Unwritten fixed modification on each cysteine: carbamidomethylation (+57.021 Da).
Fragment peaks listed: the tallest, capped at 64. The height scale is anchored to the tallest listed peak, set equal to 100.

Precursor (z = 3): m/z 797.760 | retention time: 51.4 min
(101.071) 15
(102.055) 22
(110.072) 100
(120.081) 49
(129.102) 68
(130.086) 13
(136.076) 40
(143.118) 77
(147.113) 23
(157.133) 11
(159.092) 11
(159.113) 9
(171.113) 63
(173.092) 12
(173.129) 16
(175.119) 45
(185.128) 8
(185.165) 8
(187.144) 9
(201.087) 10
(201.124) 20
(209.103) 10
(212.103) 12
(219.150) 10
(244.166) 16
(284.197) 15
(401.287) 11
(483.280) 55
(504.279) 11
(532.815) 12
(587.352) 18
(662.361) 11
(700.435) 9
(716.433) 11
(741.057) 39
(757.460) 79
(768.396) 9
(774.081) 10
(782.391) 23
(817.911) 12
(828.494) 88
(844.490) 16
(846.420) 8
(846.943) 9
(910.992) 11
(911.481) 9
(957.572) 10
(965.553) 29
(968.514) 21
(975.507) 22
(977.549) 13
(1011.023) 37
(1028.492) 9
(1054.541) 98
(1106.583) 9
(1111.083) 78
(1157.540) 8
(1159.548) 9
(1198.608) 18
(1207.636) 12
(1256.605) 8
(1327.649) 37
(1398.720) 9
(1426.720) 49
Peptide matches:
  AVLSAEQLRDDEVHAGLGELLR: 0.99
Modified residues: none
Cleavages seen: 15 of 21
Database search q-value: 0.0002
Measured neutral mass: 2390.258 Da
Fragment assignments:
101.071: Imm-Q
102.055: Imm-E
110.072: Imm-H
143.118: a2
171.113: b2
173.092: int(AE-CO)
173.129: int(LS-CO)
175.119: y1
201.087: int(AE)
201.124: int(LS)
209.103: int(HA)
284.197: b3
401.287: y3
483.280: y9++
532.815: y10++
587.352: y5
700.435: y6
741.057: y20+++
757.460: y7
774.081: y21+++
782.391: b14++
817.911: b15++
828.494: y8
846.420: b16++
910.992: y16++
965.553: y9
975.507: y17++
1011.023: y18++
1054.541: y19++
1111.083: y20++
1198.608: b11
1327.649: b12
1398.720: a13
1426.720: b13

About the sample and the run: enzyme=trypsin. Analysis was carried out on Q Exactive HF-X.